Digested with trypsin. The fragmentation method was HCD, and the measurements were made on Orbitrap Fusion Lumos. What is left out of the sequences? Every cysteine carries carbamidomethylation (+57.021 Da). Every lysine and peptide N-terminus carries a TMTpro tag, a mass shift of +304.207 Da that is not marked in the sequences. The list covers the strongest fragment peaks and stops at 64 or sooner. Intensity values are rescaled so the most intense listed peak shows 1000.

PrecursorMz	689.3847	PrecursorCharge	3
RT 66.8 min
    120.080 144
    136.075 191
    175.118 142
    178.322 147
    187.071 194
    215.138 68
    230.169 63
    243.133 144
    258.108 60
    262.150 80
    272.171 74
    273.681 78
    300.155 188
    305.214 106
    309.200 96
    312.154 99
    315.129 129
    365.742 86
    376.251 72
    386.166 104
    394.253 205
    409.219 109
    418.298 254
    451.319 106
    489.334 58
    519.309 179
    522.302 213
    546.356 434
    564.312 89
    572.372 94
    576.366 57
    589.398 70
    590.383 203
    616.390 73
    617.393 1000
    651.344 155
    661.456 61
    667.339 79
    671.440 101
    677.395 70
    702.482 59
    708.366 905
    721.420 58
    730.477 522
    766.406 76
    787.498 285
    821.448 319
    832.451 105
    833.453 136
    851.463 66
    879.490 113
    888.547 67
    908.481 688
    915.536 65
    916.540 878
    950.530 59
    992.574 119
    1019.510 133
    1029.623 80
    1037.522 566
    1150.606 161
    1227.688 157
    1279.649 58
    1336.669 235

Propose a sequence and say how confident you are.
LQAIGELESIGELFSR
Estimated confidence: confident, 99%

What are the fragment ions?
120.080 [imm. F] | 175.118 [y1+] | 187.071 [GE internal] | 215.138 [EL-CO internal] | 243.133 [EL internal] | 262.150 [y2+] | 300.155 [IGE internal] | 305.214 [cleaved tag] | 409.219 [y3+] | 418.298 [b1+] | 522.302 [y4+] | 546.356 [b2+] | 589.398 [a3+] | 617.393 [b3+] | 651.344 [y5+] | 702.482 [a4+] | 708.366 [y6+] | 730.477 [b4+] | 787.498 [b5+] | 821.448 [y7+] | 888.547 [a6+] | 908.481 [y8+] | 916.540 [b6+] | 1019.510 [y9-H2O+] | 1029.623 [b7+] | 1037.522 [y9+] | 1150.606 [y10+] | 1227.688 [b9-H2O+] | 1279.649 [y11+] | 1336.669 [y12+]

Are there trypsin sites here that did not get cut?
No missed cleavages.

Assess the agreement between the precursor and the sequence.
The theoretical value, m/z 689.3866, yields a relative error of -2.8 ppm.